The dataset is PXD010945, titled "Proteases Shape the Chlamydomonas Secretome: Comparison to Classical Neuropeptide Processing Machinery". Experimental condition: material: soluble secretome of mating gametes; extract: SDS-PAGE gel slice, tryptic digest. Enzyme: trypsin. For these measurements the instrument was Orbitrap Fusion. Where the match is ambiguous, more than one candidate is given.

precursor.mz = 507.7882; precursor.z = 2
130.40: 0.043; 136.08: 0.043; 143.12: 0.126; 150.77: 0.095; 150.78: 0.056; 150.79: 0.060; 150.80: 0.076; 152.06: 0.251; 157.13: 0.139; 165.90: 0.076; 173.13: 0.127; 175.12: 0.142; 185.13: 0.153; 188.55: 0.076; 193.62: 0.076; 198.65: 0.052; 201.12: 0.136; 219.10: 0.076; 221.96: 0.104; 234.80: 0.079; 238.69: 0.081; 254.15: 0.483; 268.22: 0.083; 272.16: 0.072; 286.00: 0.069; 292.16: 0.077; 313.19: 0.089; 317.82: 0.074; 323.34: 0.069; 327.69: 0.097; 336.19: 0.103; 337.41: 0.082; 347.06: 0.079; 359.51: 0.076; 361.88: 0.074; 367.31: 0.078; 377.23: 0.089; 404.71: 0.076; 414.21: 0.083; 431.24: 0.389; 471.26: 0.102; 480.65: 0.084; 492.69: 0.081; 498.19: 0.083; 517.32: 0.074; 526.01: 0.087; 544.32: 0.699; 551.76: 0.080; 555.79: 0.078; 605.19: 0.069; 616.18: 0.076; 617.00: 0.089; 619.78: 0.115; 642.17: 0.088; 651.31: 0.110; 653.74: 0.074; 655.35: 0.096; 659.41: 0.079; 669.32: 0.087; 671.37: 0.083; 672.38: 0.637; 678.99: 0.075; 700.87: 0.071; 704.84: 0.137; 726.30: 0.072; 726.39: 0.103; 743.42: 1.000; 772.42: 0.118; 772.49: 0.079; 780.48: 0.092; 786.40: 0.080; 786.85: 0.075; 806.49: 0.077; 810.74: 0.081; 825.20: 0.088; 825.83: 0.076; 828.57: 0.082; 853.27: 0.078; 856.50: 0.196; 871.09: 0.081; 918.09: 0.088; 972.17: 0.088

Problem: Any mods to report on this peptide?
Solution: Nope.

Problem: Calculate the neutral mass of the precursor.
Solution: It is 1013.562 Da, since (m/z − 1.00728) × 2 gives that value.

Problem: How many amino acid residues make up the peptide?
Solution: It has 9 residues.

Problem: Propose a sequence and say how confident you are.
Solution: {"ASLAQLQQR": "high"}

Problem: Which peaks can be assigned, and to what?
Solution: 175.12 is y1 | 431.24 is y3 | 544.32 is y4 | 672.38 is y5 | 743.42 is y6 | 856.50 is y7 | 272.16 is b3 | 471.26 is b5 | 414.21 is y3-NH3 | 655.35 is y5-NH3 | 726.39 is y6-NH3 | 254.15 is b3-H2O | 313.19 is internal LAQ